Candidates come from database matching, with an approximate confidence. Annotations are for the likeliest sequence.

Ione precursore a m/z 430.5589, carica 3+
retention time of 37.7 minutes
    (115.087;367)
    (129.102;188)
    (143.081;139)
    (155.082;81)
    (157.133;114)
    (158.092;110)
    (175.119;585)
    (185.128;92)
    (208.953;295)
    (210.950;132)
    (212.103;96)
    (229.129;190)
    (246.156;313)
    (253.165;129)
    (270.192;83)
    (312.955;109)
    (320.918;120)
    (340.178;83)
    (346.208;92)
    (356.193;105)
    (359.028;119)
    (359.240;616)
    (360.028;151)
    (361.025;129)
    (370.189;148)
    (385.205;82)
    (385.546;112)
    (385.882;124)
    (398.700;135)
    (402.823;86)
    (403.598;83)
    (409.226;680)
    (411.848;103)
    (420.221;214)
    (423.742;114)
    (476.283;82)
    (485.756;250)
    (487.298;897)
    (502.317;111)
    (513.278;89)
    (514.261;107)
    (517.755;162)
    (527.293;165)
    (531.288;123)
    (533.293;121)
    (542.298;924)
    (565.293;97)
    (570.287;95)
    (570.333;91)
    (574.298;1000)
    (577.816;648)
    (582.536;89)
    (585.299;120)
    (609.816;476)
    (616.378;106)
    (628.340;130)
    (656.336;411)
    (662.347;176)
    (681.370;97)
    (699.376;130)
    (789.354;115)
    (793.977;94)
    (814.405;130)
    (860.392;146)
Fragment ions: {"a2+": 115.087, "b2+": 143.081, "internal AL-CO": 157.133, "y1-NH3+": 158.092, "y1+": 175.119, "internal AL": 185.128, "y2-NH3+": 229.129, "y2+": 246.156, "internal LR": 270.192, "y3+": 359.240, "precursor-CH4SO+++": 409.226, "y9-CH4SO++": 485.756, "y5+": 487.298, "internal LRDE": 514.261, "y9++": 517.755, "b5+": 527.293, "y10-CH4SO++": 542.298, "y10-H2O++": 565.293, "y6-CH4SO+": 570.333, "y10++": 574.298, "y11-CH4SO++": 577.816, "y11++": 609.816, "a6+": 628.340, "b6+": 656.336, "y7-CH4SO+": 699.376, "y8-CH4SO+": 814.405, "b8+": 860.392}
Peptide call: AALRDEM[Oxidation]GALAR
Probability correct: 99%
Mods: oxidation on M7; Precursor error: -0.7 ppm; Intensity explained: 67%; Bonds covered: 10 of 11; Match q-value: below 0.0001; Source protein: Alanine--tRNA ligase (CHLRE_02g143200v5, A0A2K3E3Y9); Residues: 1013-1024; Protein's organism: Chlamydomonas reinhardtii; Neutral mass: 1288.655 Da; Stretches of unproven order: R4-D5

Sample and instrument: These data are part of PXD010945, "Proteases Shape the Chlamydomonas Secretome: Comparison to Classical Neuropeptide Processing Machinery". This one is from Chlamydomonas reinhardtii. The sample: material: soluble secretome of mating gametes; extract: SDS-PAGE gel slice, tryptic digest. Digestion of the proteins employed trypsin. Instrument = Orbitrap Fusion.